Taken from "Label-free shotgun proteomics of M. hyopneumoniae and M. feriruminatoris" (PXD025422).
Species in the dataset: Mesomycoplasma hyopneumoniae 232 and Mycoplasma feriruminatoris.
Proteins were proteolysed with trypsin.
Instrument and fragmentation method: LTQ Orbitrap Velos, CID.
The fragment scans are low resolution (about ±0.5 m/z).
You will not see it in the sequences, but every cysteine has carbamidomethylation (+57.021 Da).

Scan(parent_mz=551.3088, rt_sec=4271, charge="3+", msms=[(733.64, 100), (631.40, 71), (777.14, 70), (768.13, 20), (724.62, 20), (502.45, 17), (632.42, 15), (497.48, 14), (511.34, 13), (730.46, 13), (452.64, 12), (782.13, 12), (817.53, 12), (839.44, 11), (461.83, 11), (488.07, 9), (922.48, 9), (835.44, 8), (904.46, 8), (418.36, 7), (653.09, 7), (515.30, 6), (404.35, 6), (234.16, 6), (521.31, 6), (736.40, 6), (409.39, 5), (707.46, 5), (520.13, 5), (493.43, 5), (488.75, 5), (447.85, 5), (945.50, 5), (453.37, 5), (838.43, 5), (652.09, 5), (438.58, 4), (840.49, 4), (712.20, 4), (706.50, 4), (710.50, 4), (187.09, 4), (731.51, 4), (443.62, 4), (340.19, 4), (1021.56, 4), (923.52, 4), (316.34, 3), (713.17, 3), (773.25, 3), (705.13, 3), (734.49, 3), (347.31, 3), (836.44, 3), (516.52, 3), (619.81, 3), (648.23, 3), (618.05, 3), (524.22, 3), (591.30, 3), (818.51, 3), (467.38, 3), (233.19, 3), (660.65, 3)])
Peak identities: 187.09 [b2], 234.16 [y2], 347.31 [y3], 461.83 [b11^2], 502.45 [b12-H2O^2], 511.34 [b12^2], 515.30 [y5-NH3], 619.81 [y13^2], 631.40 [y6], 632.42 [y6 isotope], 707.46 [b8], 724.62 [y16-H2O^2], 730.46 [y7], 731.51 [y7 isotope], 733.64 [y16^2], 768.13 [y17-H2O^2], 777.14 [y17^2], 817.53 [y8], 818.51 [y8 isotope], 835.44 [b10], 836.44 [b10 isotope], 904.46 [b11-H2O], 922.48 [b11], 923.52 [b11 isotope], 945.50 [y10], 1021.56 [b12]
Suggested sequence: VSGGLHGVGASVVNALSK
Match probability: 0.99
Molecular formula: C71H122N22O23 | Monoisotopic mass: 1650.9053 Da | Mass error: -0.5 ppm | Matched intensity: 69% | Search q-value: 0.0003 | Species: Mesomycoplasma hyopneumoniae | Order not fixed by the main ion series: G3-L5, H6-V8, G9-A10, V13-A15, S17-K18